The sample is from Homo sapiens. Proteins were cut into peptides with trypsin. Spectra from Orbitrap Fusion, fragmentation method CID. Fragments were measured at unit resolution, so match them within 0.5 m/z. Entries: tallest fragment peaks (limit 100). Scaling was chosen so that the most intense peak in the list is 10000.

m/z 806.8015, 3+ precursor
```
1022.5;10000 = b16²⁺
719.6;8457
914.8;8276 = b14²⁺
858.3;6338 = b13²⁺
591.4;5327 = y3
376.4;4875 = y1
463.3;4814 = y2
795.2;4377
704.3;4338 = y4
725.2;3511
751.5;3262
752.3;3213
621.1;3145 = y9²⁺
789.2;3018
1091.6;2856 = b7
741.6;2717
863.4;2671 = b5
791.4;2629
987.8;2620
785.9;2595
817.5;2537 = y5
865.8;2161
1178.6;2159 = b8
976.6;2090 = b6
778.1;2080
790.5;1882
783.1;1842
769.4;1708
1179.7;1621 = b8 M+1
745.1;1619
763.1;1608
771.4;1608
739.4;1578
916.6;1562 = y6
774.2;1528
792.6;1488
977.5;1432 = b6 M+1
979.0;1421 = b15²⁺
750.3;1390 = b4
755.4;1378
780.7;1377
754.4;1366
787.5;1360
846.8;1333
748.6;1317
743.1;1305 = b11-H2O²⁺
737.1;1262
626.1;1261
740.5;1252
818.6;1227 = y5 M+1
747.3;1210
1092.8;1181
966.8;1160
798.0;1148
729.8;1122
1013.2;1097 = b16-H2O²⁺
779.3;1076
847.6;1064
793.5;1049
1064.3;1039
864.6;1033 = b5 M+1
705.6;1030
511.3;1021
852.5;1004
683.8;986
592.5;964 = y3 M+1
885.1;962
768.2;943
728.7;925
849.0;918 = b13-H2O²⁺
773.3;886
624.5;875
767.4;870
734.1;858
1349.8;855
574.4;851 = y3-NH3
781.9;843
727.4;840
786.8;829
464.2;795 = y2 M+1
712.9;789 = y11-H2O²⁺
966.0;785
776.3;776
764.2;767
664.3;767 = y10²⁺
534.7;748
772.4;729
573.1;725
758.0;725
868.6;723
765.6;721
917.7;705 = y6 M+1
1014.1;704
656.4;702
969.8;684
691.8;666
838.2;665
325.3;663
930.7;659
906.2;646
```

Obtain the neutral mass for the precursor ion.
2417.383 Da [(m/z − 1.00728) × 3].

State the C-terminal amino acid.
Lysine (K)

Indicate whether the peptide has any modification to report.
Yes - a TMT 6/10/11-plex tag on the N-terminus, acetylation on K11 and a TMT 6/10/11-plex tag on K17.

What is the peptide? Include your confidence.
[TMT6plex]-EVYELLDSPGK[Acetyl]VLLQSK[TMT6plex]
How sure: 0.99
Could also be: none

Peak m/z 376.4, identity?
m/z 376.4: y1, the last residue (K), charge 1+.